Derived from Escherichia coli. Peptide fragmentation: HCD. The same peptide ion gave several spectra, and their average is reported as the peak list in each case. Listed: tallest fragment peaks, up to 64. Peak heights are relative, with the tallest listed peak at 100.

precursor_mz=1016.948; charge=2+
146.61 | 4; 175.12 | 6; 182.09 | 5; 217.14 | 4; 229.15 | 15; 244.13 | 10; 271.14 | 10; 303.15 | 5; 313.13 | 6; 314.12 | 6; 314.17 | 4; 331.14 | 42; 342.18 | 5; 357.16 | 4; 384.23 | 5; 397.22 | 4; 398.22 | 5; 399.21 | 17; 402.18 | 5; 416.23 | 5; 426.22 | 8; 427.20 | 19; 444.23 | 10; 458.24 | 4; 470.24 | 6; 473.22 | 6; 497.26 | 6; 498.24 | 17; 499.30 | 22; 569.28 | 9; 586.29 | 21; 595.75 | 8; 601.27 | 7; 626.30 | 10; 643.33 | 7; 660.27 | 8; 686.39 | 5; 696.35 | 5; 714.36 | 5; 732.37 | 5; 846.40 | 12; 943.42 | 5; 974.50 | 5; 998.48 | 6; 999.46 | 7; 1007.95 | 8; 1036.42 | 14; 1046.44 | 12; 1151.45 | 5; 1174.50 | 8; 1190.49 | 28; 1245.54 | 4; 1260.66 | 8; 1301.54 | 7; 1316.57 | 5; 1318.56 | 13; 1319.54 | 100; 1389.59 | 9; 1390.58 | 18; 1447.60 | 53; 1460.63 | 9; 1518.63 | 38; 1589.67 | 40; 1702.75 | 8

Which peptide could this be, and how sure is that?
QAMIAAGAPADC[+305.0682]EPQVR
How sure: very strong
Next best: none in contention

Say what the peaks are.
ion	m/z
y9	1319.54
y11	1447.60
b3	331.14
y13	1589.67
y12	1518.63
y4	499.30
b4-NH3	427.20
y10	1390.58
b5-NH3	498.24
y6	1036.42
b4	444.23
b7-NH3	626.30
int AAGA	271.14
b6-NH3	569.28
y14	1702.75
b4-H2O	426.22
y9++	660.27
p-H2O++	1007.95
b7	643.33
y9-H2O	1301.54
y1	175.12
b3-H2O	313.13
b5-H2O	497.26
b3-NH3	314.12
a3	303.15
b2-H2O	182.09
b8	714.36
b8-H2O	696.35
a4	416.23
y7	1151.45

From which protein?
Arginine--tRNA ligase (argS, P11875), residues 13 to 29.